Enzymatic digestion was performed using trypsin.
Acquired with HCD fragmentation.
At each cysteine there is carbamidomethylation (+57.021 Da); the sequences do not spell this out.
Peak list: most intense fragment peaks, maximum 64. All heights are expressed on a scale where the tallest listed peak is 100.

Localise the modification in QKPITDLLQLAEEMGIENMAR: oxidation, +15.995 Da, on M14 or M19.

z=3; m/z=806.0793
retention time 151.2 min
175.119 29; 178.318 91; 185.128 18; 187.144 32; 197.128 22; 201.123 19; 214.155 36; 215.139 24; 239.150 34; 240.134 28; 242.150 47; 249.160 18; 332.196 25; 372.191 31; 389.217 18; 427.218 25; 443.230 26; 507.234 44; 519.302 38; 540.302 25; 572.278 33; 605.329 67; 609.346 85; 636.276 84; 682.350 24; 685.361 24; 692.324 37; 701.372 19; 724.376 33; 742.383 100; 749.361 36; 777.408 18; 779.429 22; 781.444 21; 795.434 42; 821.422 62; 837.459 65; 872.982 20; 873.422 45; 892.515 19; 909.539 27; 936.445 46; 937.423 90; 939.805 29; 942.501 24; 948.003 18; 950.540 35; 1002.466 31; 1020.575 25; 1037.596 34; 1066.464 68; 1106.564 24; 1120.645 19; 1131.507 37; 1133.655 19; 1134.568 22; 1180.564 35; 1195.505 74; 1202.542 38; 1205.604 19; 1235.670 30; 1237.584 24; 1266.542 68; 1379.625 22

The site is M19, and the peptide is written QKPITDLLQLAEEMGIENM[+15.9949]AR. Evidence: y4 at 507.234, y5 at 636.276 and y6 at 749.361. Fits M19. Does not fit M14.

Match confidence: very strong
Peak identities:
175.12  y1
507.23  y4
636.28  y5
749.36  y6
937.42  y8
1066.46  y9
1195.51  y10
1266.54  y11
1379.63  y12
909.54  b8
1037.60  b9
519.30  b9++
572.28  y5-CH4SO
685.36  y6-CH4SO
742.38  y7-CH4SO
873.42  y8-CH4SO
1002.47  y9-CH4SO
1131.51  y10-CH4SO
1202.54  y11-CH4SO
239.15  b2-H2O
240.13  b2-NH3
779.43  b7-NH3
892.52  b8-NH3
1020.58  b9-NH3
1133.66  b10-NH3
427.22  internal PITD
540.30  internal PITDL